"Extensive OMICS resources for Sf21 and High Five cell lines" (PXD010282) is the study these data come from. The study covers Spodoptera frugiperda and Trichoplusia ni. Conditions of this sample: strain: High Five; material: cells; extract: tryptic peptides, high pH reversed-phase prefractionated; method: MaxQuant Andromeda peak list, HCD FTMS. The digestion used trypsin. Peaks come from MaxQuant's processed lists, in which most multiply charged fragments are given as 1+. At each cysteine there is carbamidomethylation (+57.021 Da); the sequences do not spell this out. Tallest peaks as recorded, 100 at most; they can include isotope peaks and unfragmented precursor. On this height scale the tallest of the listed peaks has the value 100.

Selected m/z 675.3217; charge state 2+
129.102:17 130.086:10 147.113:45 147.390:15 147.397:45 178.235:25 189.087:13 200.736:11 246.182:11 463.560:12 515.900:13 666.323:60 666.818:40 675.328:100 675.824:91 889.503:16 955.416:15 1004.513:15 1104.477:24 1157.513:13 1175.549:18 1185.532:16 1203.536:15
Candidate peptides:
1. ESEDNIREMVK 90%
Modifications: none | Molecular formula: C54H92N16O22S | Calculated mass: 1348.6293 Da | Precursor error: -0.3 ppm | Matched intensity: 70% | Bond coverage: 4 of 10 | Protein match: Prefoldin subunit 1 (LOC113495979, A0A7E5VR98) | Protein positions: 107-117 | Residues the ladder does not order: E1-E3, N5-M9
Peak identities: 675.328 is precursor++, 675.824 is precursor++ M+1, 666.323 is precursor-H2O++, 147.113 is y1, 1104.477 is b9, 129.102 is y1-H2O, 889.503 is y7, 1185.532 is b10-H2O, 1203.536 is b10, 955.416 is b8-H2O, 1004.513 is y8, 189.087 is a2, 246.182 is y2, 130.086 is y1-NH3